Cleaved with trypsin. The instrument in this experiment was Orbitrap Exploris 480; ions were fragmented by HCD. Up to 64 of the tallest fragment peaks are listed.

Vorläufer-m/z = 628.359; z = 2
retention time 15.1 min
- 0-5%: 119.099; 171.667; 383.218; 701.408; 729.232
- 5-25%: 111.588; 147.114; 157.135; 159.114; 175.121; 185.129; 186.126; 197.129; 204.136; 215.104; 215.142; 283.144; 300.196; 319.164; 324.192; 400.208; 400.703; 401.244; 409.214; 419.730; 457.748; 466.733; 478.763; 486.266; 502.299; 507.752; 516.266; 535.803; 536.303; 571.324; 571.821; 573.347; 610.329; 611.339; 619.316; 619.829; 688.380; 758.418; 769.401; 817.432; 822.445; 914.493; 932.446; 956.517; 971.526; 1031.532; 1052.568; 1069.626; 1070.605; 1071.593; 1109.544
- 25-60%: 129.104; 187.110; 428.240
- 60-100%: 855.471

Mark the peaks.
  129.104 y1-H2O
  147.114 y1
  159.114 a2
  187.110 b2
  197.129 int LT-H2O
  215.142 int LT
  283.144 int PGQ
  300.196 b3
  401.244 b4
  419.730 y10-NH3^2+
  428.240 y10^2+
  478.763 y11^2+
  502.299 y6
  573.347 y7
  619.829 p-NH3^2+
  701.408 y8
  758.418 y9
  855.471 y10
  956.517 y11
  1052.568 y12-NH3
  1069.626 y12

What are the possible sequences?
SVLTPGQAAGGAVK
Posterior probability: 99%

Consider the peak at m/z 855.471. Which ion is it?
The annotation at m/z 855.471 is y10, which stands for the last 10 residues (PGQAAGGAVK), charge 1+.

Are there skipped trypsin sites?
Zero missed sites.

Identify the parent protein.
rRNA methyltransferase (C3Y92_04130, A0A4V0YQJ0, Solidesulfovibrio carbinolicus), residues 90 to 103.

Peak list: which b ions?
b2, b3 and b4.